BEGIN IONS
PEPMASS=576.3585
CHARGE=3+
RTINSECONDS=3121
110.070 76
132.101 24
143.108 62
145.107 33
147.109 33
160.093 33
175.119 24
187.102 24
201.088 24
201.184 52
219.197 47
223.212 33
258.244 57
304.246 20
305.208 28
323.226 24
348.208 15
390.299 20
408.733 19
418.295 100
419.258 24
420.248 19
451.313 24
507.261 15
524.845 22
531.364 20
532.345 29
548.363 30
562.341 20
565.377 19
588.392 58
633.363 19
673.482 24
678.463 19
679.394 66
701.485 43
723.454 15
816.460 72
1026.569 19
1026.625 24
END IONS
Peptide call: (itraq8)-LIGLPIHMLFLR
Estimated confidence: firm
Modifications: an iTRAQ 8-plex tag on the N-terminus
Chemical formula: C76[13C]7H139N20[15N]O16S
Error: -5.7 ppm
Bonds covered: 7 of 11
From protein: Uncharacterized protein (2310061I04Rik, Q3UM69)
Protein positions: 256-267
Residues whose order the peaks leave open: I2-G3, P5-I6, L9-L11
Labelled peaks:
- immonium H, 110.070
- y1, 175.119
- a1, 390.299
- y6++, 408.733
- b1, 418.295
- b7++, 524.845
- y4, 548.363
- b3, 588.392
- y5, 679.394
- b4, 701.485
- y6, 816.460

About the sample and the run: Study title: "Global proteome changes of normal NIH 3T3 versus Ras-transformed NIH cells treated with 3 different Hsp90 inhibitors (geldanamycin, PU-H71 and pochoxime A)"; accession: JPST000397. Sample: Mus musculus. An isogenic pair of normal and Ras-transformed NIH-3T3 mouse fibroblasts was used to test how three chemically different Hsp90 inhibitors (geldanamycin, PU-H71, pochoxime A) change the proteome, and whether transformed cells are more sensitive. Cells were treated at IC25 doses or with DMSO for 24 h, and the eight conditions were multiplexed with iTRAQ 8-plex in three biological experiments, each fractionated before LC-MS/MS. The sample: material: cultured fibroblast cells; time: 24 h treatment; medium: DMEM with 10% fetal bovine serum; mixed in run: normal NIH-3T3 and Ras-transformed NIH-3T3 cells treated with vehicle (DMSO), geldanamycin, PU-H71 or pochoxime A. Proteolysis was carried out with trypsin. Acquisition was done on TripleTOF 5600.